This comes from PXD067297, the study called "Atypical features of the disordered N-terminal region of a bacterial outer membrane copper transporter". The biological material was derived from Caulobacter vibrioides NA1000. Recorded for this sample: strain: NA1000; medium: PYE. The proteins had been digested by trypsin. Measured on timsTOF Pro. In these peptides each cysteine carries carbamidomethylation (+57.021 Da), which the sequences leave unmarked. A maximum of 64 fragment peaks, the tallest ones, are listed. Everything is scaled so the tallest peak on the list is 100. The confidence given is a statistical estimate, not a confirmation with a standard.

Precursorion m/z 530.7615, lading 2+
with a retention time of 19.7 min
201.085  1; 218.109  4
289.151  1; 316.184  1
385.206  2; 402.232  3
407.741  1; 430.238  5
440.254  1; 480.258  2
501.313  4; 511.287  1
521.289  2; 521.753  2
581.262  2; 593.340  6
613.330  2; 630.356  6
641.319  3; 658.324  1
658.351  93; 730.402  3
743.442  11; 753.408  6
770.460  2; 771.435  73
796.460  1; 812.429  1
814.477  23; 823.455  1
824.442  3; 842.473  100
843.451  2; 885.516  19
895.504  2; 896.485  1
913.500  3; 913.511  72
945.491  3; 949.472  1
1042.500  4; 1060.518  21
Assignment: DGGTHLSAFR (highly likely)
Modifications: none | Elemental formula: C45H69N15O15 | Calculated monoisotopic mass: 1059.5098 Da | Precursor error: -1.2 ppm | Bonds covered: 4 of 9 | Protein match: DNA gyrase subunit B (gyrB, B8GXQ0) | Protein's organism: Caulobacter vibrioides | Neutral mass: 1059.508 Da | Stretches of unproven order: G2-T4, S7-R10
Fragment matches:
201.085  1 unknown; 218.109  4 unknown
289.151  1 unknown; 316.184  1 unknown
385.206  2 unknown; 402.232  3 unknown
407.741  1 unknown; 430.238  5 unknown
440.254  1 unknown; 480.258  2 y4+
501.313  4 unknown; 511.287  1 unknown
521.289  2 unknown; 521.753  2 p-H2O++
581.262  2 b6+; 593.340  6 y5+
613.330  2 unknown; 630.356  6 unknown
641.319  3 unknown; 658.324  1 unknown
658.351  93 unknown; 730.402  3 y6+
743.442  11 unknown; 753.408  6 unknown
770.460  2 unknown; 771.435  73 unknown
796.460  1 unknown; 812.429  1 unknown
814.477  23 unknown; 823.455  1 unknown
824.442  3 unknown; 842.473  100 unknown
843.451  2 unknown; 885.516  19 unknown
895.504  2 unknown; 896.485  1 unknown
913.500  3 unknown; 913.511  72 unknown
945.491  3 y9+; 949.472  1 unknown
1042.500  4 unknown; 1060.518  21 p+
Likely co-fragmented peptide: RATTVELAAQ [z=2] - 289.151: y3+, 402.232: y4+, 430.238: b4+, 658.351: b6+, 771.435: b7+, 842.473: b8+, 913.511: b9+